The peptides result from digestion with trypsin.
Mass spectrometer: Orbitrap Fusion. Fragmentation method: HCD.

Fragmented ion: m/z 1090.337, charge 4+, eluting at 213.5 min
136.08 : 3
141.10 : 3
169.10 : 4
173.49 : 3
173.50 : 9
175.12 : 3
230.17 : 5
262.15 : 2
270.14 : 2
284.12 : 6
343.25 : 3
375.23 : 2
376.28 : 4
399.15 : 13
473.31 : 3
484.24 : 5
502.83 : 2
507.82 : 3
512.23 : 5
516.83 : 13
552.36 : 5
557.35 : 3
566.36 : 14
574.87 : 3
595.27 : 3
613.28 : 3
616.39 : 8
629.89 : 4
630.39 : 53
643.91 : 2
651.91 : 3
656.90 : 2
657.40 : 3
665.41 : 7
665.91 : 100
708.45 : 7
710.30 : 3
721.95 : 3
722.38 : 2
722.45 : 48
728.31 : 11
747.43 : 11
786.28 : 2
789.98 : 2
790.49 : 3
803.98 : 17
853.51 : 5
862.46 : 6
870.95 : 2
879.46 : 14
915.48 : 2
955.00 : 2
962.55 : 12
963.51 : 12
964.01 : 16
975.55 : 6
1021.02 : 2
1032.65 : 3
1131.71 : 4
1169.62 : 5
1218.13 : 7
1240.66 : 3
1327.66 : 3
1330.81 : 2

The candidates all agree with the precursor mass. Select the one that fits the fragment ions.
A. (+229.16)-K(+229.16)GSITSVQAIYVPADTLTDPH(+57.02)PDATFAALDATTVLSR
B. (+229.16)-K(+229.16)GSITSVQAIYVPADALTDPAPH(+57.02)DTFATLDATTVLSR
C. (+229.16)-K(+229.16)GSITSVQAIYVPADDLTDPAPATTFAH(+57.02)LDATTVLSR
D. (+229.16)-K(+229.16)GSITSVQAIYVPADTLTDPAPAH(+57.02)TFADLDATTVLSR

Answer: C

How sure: 0.90
Identified fragments: 136.08 = Y immonium | 141.10 = internal PA-CO | 169.10 = internal PA | 175.12 = y1 | 230.17 = tag ion | 262.15 = y2 | 270.14 = internal PAT | 284.12 = internal PAD | 375.23 = y3 | 399.15 = internal PADD | 473.31 = b5^2+ | 507.82 = b6-H2O^2+ | 512.23 = internal PADDL | 516.83 = b6^2+ | 557.35 = b7-H2O^2+ | 566.36 = b7^2+ | 613.28 = internal PADDLT | 630.39 = b8^2+ | 656.90 = b9-H2O^2+ | 657.40 = b9-NH3^2+ | 665.91 = b9^2+ | 722.45 = b10^2+ | 747.43 = y7 | 803.98 = b11^2+ | 853.51 = b12^2+ | 862.46 = y8 | 870.95 = y16-NH3^2+ | 879.46 = y16^2+ | 955.00 = y18-NH3^2+ | 963.51 = y18^2+ | 964.01 = y18^2+ 13C | 975.55 = y9 | 1021.02 = y19^2+ | 1032.65 = b6 | 1131.71 = b7 | 1169.62 = y10 | 1240.66 = y11 | 1330.81 = b9